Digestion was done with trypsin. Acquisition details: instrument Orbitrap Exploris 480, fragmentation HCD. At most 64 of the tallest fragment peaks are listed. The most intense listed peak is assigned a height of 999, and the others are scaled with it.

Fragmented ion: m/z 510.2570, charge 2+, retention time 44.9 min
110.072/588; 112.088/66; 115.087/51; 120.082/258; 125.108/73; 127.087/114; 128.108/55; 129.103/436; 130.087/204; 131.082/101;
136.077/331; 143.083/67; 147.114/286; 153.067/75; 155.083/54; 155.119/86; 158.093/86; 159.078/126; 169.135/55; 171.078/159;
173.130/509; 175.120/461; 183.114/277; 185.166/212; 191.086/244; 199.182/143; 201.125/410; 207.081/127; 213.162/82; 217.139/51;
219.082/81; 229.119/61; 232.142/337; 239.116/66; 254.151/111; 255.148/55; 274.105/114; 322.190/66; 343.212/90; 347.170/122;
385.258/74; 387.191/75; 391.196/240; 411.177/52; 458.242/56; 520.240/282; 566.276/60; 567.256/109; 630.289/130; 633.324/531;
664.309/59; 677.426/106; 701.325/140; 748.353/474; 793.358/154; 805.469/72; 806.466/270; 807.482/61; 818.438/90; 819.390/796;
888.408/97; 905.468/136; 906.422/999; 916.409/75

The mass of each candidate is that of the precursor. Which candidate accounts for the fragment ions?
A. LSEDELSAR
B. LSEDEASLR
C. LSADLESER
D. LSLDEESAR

Selected: C, LSADLESER. Matched fragment ions of the b and y series: 4 for A, 4 for B, 9 for C and 4 for D.

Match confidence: 99%
Peak annotations: imm R-NH3 = 112.088, internal SA-CO = 131.082, y1-NH3+ = 158.093, internal SA = 159.078, a2+ = 173.130, y1+ = 175.120, b2-H2O+ = 183.114, b2+ = 201.125, internal DL = 229.119, b3-H2O+ = 254.151, internal SAD = 274.105, b4+ = 387.191, y3+ = 391.196, y4+ = 520.240, y5+ = 633.324, y6+ = 748.353, y7+ = 819.390, y8-H2O+ = 888.408, y8+ = 906.422